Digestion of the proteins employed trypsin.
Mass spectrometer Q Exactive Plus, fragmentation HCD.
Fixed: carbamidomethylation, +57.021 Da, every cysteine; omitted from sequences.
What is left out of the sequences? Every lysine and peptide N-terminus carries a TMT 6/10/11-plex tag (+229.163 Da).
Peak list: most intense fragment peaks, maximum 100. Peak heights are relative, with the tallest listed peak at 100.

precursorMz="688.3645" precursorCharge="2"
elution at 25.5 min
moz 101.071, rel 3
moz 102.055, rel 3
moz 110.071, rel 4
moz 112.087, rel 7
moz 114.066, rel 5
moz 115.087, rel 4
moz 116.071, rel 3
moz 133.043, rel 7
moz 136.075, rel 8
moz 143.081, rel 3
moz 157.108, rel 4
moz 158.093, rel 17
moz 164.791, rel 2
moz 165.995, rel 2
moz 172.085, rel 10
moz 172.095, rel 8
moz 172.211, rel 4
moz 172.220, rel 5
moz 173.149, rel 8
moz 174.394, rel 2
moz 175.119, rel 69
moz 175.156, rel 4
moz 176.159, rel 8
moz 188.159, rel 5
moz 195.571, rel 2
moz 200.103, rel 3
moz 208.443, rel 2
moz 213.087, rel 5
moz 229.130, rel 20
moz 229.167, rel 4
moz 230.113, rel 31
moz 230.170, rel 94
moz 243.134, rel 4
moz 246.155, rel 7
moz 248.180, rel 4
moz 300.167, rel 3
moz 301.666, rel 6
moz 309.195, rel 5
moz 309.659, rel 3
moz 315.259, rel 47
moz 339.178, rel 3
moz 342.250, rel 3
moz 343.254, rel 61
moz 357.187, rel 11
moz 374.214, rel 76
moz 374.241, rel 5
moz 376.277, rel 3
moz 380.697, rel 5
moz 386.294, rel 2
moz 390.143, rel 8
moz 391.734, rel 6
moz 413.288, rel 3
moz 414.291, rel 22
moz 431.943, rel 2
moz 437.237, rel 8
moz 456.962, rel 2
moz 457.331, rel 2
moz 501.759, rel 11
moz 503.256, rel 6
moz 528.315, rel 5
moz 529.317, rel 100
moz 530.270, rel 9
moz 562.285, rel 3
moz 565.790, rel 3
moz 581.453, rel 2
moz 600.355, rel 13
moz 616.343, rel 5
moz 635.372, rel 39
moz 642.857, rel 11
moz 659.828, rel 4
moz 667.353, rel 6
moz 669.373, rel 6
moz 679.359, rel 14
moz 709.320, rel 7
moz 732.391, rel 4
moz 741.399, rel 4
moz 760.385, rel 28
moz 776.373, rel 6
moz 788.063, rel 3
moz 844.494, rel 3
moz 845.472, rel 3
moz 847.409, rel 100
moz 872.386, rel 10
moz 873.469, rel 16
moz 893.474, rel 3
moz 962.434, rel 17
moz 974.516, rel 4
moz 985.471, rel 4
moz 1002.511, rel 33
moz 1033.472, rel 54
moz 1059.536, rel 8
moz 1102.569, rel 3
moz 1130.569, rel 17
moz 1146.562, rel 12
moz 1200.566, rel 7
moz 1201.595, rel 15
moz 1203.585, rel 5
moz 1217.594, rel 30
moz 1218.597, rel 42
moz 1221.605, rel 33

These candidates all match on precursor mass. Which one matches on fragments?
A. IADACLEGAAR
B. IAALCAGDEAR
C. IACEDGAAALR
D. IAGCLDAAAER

A, sequence IADACLEGAAR. Matching the b and y ions to the spectrum gives 18 for A, 8 for B, 6 for C and 6 for D.

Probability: 99%
Ions assigned:
ion	m/z
b(3)	529.317
y(8)	847.409
intact tag	230.170
y(4)	374.214
y(1)	175.119
b(1)	343.254
y(10)	1033.472
a(1)	315.259
b(7)	1002.511
b(5)	760.385
b(2)	414.291
y(2)-NH3	229.130
y(9)	962.434
y(1)-NH3	158.093
b(9)	1130.569
b(6)	873.469
p-H2O²⁺	679.359
b(4)	600.355
y(4)-NH3	357.187
b(8)	1059.536
imm C(cam)	133.043
imm R-NH3	112.087
y(2)	246.155
y(5)	503.256
y(7)	776.373
y(6)	616.343
a(7)	974.516
int LE	243.134
int AA-CO	115.087
y(1)-H2O	157.108
a(5)	732.391
a(6)	845.472
int AA	143.081
imm E	102.055
a(9)	1102.569
y(3)-NH3	300.167
int GAA	200.103
a(2)	386.294